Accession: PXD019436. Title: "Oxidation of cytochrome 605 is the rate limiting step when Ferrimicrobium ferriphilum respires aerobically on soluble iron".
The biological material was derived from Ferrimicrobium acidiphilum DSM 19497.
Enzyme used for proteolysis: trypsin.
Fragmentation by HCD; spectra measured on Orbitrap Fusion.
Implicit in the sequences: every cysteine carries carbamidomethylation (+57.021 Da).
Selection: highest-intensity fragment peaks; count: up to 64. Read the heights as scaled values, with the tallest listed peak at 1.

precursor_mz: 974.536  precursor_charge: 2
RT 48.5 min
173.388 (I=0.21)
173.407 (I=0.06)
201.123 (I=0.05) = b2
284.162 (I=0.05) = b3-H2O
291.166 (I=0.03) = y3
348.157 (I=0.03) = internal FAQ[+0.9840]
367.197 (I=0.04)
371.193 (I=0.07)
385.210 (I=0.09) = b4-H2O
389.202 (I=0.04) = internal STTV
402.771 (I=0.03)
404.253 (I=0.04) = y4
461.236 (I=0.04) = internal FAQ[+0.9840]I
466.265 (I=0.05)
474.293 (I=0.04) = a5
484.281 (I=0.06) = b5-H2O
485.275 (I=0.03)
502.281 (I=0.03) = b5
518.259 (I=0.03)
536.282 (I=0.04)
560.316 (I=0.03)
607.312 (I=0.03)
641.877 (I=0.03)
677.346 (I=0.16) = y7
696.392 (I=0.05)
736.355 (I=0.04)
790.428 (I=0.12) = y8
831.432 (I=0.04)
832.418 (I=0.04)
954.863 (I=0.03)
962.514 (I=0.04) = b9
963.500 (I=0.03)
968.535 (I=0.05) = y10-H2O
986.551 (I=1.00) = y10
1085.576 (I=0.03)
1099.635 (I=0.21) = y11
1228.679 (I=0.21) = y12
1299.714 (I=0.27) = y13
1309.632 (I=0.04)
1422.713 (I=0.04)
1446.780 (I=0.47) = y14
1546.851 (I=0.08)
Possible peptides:
1) ISTTVFAQ[+0.9840]IPVIGSELGSK: 99%
PTMs: deamidation on Q8
Bond coverage: 10 of 18
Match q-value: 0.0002
Protein match: Inner membrane protein YhjD (yhjD, A0A0D8FVZ0)
Residues: 76-94
Organism: Ferrimicrobium acidiphilum
Measured neutral mass: 1947.057 Da